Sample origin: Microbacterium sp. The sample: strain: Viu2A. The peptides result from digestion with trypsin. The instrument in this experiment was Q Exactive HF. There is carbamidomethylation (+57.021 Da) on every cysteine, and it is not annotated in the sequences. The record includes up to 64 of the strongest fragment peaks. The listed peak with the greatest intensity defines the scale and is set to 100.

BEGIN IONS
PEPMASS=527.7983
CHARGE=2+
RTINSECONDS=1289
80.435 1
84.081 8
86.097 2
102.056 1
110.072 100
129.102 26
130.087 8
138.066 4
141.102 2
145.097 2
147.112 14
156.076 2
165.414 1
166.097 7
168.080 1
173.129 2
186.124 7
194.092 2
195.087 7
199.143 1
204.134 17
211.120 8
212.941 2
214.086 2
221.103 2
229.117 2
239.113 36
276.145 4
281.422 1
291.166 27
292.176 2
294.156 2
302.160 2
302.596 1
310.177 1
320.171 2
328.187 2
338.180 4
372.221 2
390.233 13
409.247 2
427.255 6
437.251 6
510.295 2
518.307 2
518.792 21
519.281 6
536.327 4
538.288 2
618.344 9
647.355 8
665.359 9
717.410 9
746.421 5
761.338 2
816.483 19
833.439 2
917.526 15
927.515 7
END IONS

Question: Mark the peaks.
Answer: 147.112 = y1 +K | 204.134 = y2 +G | 291.166 = y3 +S | 390.233 = y4 +V | 519.281 = y5 +E | 618.344 = y6 +V | 717.410 = y7 +V | 816.483 = y8 +V | 917.526 = y9 +T | 239.113 = b2 +HT | 338.180 = b3 +V | 437.251 = b4 +V | 536.327 = b5 +V | 665.359 = b6 +E | 129.102 = y1-H2O | 130.087 = y1-NH3 | 186.124 = y2-H2O | 372.221 = y4-H2O | 221.103 = b2-H2O | 320.171 = b3-H2O | 518.307 = b5-H2O | 647.355 = b6-H2O | 746.421 = b7-H2O | 833.439 = b8-H2O | 211.120 = a2 | 518.792 = precursor-H2O(2+) | 199.143 = internal-VV | 229.117 = internal-VE | 310.177 = internal-VVE-H2O | 328.187 = internal-VVE | 427.255 = internal-VVVE | 84.081 = K-NH3 immonium | 102.056 = E immonium | 110.072 = H immonium

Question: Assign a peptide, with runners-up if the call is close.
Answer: HTVVVEVSGK
How sure: high

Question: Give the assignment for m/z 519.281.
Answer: At m/z 519.281: y5, corresponding to the last 5 residues (EVSGK), charge 1+.

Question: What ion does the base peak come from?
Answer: m/z 110.072 is due to H immonium, that is, the immonium ion of histidine.

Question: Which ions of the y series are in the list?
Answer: y1, y2, y3, y4, y5, y6, y7, y8 and y9.